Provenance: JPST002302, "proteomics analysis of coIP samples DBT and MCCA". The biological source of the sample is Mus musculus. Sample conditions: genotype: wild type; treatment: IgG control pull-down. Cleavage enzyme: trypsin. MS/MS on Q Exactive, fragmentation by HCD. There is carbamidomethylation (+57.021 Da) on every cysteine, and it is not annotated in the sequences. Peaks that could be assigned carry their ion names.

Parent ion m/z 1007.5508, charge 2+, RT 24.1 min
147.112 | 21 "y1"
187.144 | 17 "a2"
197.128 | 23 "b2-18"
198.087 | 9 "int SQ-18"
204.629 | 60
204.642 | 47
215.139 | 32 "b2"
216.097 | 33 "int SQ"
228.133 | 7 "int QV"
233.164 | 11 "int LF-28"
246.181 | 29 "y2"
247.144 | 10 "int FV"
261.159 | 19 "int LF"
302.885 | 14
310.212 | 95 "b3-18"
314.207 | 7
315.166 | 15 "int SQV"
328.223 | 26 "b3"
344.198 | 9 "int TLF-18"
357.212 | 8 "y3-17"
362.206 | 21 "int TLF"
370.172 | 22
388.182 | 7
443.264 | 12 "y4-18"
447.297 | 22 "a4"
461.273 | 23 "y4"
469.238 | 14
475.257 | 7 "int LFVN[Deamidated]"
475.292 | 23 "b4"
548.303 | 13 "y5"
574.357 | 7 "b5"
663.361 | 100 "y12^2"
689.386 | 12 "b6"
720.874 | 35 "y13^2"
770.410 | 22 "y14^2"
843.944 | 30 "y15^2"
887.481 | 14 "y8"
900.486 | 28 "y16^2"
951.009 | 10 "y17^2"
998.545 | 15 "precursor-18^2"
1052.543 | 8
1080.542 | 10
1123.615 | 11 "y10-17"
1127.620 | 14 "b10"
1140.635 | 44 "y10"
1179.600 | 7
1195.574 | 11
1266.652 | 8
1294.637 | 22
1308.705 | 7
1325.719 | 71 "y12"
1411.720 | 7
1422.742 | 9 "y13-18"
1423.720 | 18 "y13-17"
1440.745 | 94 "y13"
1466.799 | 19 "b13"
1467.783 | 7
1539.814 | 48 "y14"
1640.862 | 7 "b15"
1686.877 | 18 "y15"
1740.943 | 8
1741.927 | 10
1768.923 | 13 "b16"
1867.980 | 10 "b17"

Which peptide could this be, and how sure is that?
LTLFVN[Deamidated]GQPRPLESSQVK
Confidence in the match: 99%

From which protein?
TFG protein (Tfg, Q9Z1A1), residues 86 to 103.